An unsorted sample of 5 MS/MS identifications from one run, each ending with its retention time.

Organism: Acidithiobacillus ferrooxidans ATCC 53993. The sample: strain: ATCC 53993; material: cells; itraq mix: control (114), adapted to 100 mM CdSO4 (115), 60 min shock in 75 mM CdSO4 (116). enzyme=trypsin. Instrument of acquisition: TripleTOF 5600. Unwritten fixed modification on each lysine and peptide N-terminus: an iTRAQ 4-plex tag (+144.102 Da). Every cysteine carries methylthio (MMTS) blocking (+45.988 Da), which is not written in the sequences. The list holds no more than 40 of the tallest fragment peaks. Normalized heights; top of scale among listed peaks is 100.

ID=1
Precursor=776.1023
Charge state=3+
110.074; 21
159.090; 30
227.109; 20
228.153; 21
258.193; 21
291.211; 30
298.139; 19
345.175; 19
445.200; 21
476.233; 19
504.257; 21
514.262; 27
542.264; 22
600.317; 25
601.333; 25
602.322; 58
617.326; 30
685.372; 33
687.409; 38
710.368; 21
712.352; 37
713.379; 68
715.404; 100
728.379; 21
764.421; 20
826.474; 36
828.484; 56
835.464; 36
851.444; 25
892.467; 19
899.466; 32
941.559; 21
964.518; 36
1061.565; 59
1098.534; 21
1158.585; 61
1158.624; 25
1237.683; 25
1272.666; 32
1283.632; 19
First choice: LTEGGLLLLNPPEAFILESR
ID confidence: high
Matched peaks: b6 at 715.404; y9 at 1061.565; b5 at 602.322; b7 at 828.484; y7 at 835.464; y8 at 964.518; y11 at 1272.666; y10 at 1158.624; int. PPEAF at 542.264; b1 at 258.193; y6 at 764.421; int. PEA at 298.139
Recorded at 180.8 min

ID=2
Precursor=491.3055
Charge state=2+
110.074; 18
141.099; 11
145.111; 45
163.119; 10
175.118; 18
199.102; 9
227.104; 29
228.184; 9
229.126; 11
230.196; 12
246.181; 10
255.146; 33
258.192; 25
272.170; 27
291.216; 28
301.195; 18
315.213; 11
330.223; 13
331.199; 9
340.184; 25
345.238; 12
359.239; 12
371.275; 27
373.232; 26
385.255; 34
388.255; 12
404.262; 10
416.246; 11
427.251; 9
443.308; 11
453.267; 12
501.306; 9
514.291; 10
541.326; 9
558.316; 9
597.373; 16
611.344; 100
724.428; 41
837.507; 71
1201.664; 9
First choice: LLPEIPR
ID confidence: high
Matched peaks: y5 at 611.344; y6 at 724.428; y3 at 385.255; y2-NH3 at 255.146; y2 at 272.170; b2 at 371.275; b1 at 258.192; int. LPE at 340.184; y1 at 175.118; b4 at 597.373; a1 at 230.196; int. LPEI at 453.267; y4 at 514.291
Recorded at 88.9 min

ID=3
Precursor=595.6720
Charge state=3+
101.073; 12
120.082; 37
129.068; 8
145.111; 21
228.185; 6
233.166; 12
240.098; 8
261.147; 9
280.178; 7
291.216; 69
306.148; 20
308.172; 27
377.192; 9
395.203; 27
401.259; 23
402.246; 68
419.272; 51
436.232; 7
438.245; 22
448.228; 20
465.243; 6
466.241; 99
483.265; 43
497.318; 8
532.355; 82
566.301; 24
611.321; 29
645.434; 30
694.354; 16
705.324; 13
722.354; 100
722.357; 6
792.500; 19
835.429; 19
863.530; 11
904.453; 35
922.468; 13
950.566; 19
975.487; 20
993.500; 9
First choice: YSAQQISAFILQK
ID confidence: high
Matched peaks: b3 at 466.241; y3 at 532.355; y1 at 291.216; y2-NH3 at 402.246; y2 at 419.272; immonium F at 120.082; b7-H2O at 904.453; y4 at 645.434; b2 at 395.203; b1 at 308.172; y2-H2O at 401.259; a3 at 438.245; b8-H2O at 975.487; b3-H2O at 448.228; y5 at 792.500; y7 at 950.566; b6 at 835.429; b7 at 922.468; b5-NH3 at 705.324; y6 at 863.530; b2-H2O at 377.192; b8 at 993.500; a1 at 280.178; b5 at 722.357
Recorded at 123.0 min

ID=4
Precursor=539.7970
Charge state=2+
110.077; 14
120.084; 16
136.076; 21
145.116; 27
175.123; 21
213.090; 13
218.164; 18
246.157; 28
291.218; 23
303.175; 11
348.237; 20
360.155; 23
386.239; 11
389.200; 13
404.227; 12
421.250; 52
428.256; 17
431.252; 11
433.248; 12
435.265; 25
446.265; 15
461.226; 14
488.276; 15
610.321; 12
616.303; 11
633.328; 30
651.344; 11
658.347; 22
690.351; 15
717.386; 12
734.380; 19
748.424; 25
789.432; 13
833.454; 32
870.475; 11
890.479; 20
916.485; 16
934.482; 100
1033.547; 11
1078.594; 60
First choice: TVTPDFVR
ID confidence: high
Matched peaks: p at 1078.594; y3 at 421.250; y7 at 833.454; y5 at 633.328; b1 at 246.157; int. PDF at 360.155; b5 at 658.347; y6 at 734.380; a1 at 218.164; b3-H2O at 428.256; b3 at 446.265; y3-NH3 at 404.227; y5-NH3 at 616.303
Recorded at 61.1 min

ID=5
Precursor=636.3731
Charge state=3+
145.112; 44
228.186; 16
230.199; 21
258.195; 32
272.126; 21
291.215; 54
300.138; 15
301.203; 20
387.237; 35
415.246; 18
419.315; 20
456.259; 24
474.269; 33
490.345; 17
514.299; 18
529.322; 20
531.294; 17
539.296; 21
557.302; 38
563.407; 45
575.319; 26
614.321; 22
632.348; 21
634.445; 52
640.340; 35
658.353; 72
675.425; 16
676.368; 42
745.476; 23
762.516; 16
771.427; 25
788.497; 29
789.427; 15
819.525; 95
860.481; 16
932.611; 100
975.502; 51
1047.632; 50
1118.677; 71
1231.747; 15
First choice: LESTTLADLGQAKK
ID confidence: high
Matched peaks: y6 at 932.611; y5 at 819.525; b5-H2O at 658.353; y8 at 1118.677; y1 at 291.215; y3 at 634.445; b8 at 975.502; y7 at 1047.632; y2 at 563.407; b5 at 676.368; b4-H2O at 557.302; b2 at 387.237; b3 at 474.269; b1 at 258.195; b4 at 575.319; b6-H2O at 771.427; b3-H2O at 456.259; y4-NH3 at 745.476; a1 at 230.199; int. GQAK at 529.322; b7 at 860.481; y4 at 762.516; y9 at 1231.747
Recorded at 78.3 min